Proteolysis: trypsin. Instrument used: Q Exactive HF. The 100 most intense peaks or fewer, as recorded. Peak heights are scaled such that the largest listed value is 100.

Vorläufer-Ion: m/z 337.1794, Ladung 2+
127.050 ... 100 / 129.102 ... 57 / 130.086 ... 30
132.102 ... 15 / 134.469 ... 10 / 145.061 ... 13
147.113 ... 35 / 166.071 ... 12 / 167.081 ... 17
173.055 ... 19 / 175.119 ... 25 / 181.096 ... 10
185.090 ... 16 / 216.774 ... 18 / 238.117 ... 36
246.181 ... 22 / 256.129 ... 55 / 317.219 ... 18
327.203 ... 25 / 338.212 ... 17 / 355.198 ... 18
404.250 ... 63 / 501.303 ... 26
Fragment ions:
147.113: y1
246.181: y2
317.219: y3
404.250: y4
501.303: y5
173.055: b2
129.102: y1-H2O
130.086: y1-NH3
145.061: a2
238.117: PSA-H2O internal
256.129: PSA internal
355.198: PSAV internal
Call: GDPSAVK (confident)
Modifications: none
Mass error: -0.0 ppm
Explained intensity: 60%
Order not fixed by the main ion series: G1-D2